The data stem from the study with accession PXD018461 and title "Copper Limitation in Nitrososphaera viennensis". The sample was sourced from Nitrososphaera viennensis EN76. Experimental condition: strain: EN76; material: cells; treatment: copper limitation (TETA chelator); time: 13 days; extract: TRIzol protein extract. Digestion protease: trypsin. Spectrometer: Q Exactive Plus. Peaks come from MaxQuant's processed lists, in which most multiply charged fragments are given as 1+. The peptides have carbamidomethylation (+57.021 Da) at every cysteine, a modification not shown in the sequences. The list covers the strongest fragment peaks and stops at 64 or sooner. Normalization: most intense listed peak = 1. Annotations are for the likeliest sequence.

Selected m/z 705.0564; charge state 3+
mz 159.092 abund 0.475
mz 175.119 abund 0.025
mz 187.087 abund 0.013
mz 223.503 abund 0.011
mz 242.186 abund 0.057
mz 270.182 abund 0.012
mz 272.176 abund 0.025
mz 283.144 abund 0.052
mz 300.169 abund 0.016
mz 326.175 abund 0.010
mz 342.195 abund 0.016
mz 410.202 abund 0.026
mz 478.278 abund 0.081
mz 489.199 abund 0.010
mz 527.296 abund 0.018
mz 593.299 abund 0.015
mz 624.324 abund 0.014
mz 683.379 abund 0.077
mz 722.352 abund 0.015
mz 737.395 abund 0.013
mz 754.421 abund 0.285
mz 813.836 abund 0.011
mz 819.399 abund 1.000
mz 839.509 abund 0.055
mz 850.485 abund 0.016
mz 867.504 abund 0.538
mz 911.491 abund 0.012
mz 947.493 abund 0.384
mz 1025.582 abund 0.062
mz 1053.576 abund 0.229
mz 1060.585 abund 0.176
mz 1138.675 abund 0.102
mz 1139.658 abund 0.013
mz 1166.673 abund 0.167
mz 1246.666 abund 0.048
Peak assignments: 175.12 -> y1 +R, 478.28 -> y4 +FVG, 593.30 -> y5 +D, 722.35 -> y6 +E, 819.40 -> y7 +P, 410.20 -> y7^2, 947.49 -> y8 +K, 1060.59 -> y9 +I, 1246.67 -> y10 +W, 683.38 -> b7, 342.20 -> b7^2, 754.42 -> b8 +A, 867.50 -> b9 +L, 1053.58 -> b10 +W, 527.30 -> b10^2, 1166.67 -> b11 +I, 737.40 -> b8-NH3, 850.49 -> b9-NH3, 839.51 -> a9, 1025.58 -> a10, 1138.68 -> a11, 242.19 -> internal-IK, 270.18 -> internal-VAV, 272.18 -> internal-LW-CO, 300.17 -> internal-LW, 489.20 -> internal-PEDF, 159.09 -> immonium W
Leading candidate: REVAVGAALWIKPEDFVGR
Estimated confidence: near certain, 99%
Chemical formula: C97H153N27O26 | Precursor error: -0.3 ppm | Share of listed intensity explained: 97% | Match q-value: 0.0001 | From protein: Putative methionine--tRNA ligase (NVIE_012330, A0A060HPK1) | Residues: 53-71 | Observed mass: 2112.147 Da